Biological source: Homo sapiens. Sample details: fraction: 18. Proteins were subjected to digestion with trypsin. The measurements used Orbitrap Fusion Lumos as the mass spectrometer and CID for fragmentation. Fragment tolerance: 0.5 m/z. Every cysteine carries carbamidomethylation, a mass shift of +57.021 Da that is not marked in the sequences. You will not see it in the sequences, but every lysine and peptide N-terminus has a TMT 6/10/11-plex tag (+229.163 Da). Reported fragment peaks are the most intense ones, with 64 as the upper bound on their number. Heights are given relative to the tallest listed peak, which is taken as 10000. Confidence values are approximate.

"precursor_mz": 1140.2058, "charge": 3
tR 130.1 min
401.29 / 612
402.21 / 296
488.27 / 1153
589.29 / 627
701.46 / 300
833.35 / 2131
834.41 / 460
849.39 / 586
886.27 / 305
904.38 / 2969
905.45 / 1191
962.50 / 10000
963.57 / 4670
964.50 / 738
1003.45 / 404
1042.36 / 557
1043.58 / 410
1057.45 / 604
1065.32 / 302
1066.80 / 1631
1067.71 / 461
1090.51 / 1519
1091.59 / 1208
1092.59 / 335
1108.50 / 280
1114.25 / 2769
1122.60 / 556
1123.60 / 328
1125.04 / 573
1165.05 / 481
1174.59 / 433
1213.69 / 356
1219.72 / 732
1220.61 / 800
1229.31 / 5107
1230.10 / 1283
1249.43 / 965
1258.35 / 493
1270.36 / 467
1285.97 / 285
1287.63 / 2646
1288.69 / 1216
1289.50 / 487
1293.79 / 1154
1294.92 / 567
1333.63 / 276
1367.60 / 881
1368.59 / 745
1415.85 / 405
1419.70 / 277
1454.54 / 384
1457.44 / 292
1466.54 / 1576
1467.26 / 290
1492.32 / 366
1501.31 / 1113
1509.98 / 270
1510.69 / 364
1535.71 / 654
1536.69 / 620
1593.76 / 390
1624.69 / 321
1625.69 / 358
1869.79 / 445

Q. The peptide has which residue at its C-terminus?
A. Residue: arginine (R).

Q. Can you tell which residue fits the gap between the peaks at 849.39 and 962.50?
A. The gap amounts to 113.11; the matching residue is leucine or isoleucine (L/I) at residue mass 113.08.

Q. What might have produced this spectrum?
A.
  FASAENIPDLPYDYSSSLESVADETSPER | almost certain

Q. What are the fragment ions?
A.
- y3, 401.29
- y4, 488.27
- y5, 589.29
- y7, 833.35
- y7 isotope, 834.41
- b6, 849.39
- y8, 904.38
- y8 isotope, 905.45
- b7, 962.50
- b7 isotope, 963.57
- y9, 1003.45
- y19-H2O^2+, 1057.45
- y19^2+, 1066.80
- y10, 1090.51
- y10 isotope, 1091.59
- y20-H2O^2+, 1114.25
- b19^2+, 1165.05
- b9, 1174.59
- y22^2+, 1229.31
- b21-H2O^2+, 1249.43
- b21^2+, 1258.35
- b10, 1287.63
- b10 isotope, 1288.69
- b22^2+, 1293.79
- y24-H2O^2+, 1333.63
- b11-NH3, 1367.60
- b11-NH3 isotope, 1368.59
- b24^2+, 1415.85
- y13, 1419.70
- b25^2+, 1466.54
- y15, 1593.76

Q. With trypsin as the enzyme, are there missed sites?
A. There are none.

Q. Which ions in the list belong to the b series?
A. b6, b7, b9, b10, b19, b21, b22, b24 and b25.

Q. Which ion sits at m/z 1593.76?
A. m/z 1593.76, ion y15, the last 15 residues (SSSLESVADETSPER), charge 1+.

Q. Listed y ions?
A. y3, y4, y5, y7, y8, y9, y10, y13, y15, y19 and y22.